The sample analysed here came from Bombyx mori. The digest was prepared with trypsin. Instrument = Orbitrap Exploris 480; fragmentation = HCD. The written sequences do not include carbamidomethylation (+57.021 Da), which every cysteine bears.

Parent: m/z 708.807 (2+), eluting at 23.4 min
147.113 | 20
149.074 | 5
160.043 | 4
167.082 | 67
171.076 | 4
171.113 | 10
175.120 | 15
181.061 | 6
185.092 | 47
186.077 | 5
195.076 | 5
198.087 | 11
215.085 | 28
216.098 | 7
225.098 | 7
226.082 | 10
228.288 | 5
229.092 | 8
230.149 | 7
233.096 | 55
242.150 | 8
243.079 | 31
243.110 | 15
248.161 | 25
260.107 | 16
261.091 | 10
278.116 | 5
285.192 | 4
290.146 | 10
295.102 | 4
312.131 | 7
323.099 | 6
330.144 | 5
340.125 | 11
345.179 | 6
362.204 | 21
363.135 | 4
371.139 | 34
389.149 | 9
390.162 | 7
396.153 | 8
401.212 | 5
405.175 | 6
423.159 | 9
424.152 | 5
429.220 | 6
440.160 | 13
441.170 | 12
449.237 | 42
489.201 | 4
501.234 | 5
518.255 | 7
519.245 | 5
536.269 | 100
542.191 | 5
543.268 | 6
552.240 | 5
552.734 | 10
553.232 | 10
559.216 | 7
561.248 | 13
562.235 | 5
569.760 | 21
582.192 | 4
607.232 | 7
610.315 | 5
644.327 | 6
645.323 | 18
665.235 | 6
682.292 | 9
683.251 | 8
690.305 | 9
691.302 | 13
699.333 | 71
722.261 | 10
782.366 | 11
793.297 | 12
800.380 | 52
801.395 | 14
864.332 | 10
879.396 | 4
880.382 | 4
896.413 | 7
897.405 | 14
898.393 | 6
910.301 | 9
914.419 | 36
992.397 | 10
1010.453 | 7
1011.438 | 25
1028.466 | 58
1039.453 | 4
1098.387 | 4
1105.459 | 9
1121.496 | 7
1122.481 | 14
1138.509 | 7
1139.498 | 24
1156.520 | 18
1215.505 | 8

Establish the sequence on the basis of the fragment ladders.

Neutral mass 1415.599 Da (precursor m/z 708.807, 2+).

y-ion ladder, read starting at the C-terminus, from H2O plus a proton (19.018):
y1 147.113: +128.095 = K
y2 248.161: +101.048 = T
y3 362.204: +114.043 = N
y4 449.237: +87.033 = S
y5 536.269: +87.032 = S
y6 699.333: +163.064 = Y
y7 800.380: +101.047 = T
y8 914.419: +114.039 = N
y9 1028.466: +114.047 = N
y10 1156.520: +128.054 = Q
End of the y ladder to MH+: 260.09 = a gap consistent with E + M

b series, reading in from the N-terminus, initial value a proton (1.007):
b2 261.091: +260.084 = a gap consistent with E + M
b3 389.149: +128.058 = Q

Sequence with mass gaps: [260.084 Da]QNNTYSSNTK.

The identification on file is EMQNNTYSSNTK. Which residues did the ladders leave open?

260.084 Da is EM, whose residues add up to 260.083.
Its calculated mass is 1415.599 Da, and the precursor gives 1415.599.

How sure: confident, 99%
Assigned peaks: 147.11 -> y1, 198.09 -> NT-H2O internal, 216.10 -> NT internal, 229.09 -> NN internal, 230.15 -> y2-H2O, 233.10 -> a2, 243.08 -> b2-H2O, 243.11 -> QN internal, 248.16 -> y2, 260.11 -> MQ internal, 261.09 -> b2, 312.13 -> NNT-H2O internal, 330.14 -> NNT internal, 345.18 -> y3-NH3, 362.20 -> y3, 371.14 -> b3-H2O, 389.15 -> b3, 390.16 -> SSNT internal, 449.24 -> y4, 518.26 -> y5-H2O, 519.25 -> y5-NH3, 536.27 -> y5, 569.76 -> y10-H2O++, 699.33 -> y6, 782.37 -> y7-H2O, 800.38 -> y7, 896.41 -> y8-H2O, 897.41 -> y8-NH3, 914.42 -> y8, 1010.45 -> y9-H2O, 1011.44 -> y9-NH3, 1028.47 -> y9, 1138.51 -> y10-H2O, 1139.50 -> y10-NH3, 1156.52 -> y10